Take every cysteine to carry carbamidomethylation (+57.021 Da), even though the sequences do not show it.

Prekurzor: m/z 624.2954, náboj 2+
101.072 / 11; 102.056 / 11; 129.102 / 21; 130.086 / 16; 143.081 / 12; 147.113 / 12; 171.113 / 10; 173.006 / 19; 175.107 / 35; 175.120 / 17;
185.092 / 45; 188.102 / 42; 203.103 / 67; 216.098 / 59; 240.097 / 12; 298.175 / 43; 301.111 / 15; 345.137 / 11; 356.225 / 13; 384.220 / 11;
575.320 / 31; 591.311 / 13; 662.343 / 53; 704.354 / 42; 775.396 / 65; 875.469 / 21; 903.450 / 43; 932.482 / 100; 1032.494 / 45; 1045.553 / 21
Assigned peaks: 175.120 is y1, 575.320 is y5, 704.354 is y6, 775.396 is y7, 903.450 is y8, 1032.494 is y9, 216.098 is b2, 345.137 is b3, 188.102 is a2, 101.072 is imm(Q), 102.056 is imm(E)
Candidate sequences:
  NTEQAESLAER (secure)
Mods: none
Elemental formula: C49H82N16O22
Calculated mass: 1246.5790 Da
Matched intensity: 41%
Backbone bonds with an ion: 6 of 10
Source protein: Synaptobrevin (THAPSDRAFT_263742, B8C8V5)
Position in protein: 82-92

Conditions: Conditions of this sample: organism: Thalassiosira pseudonana; strain: CCMP1335; material: whole cells; treatment: zinc added (no cobalt); time: log phase; medium: EDTA-buffered trace metal seawater medium. Peptides were produced with trypsin as the protease. Recorded on Q Exactive.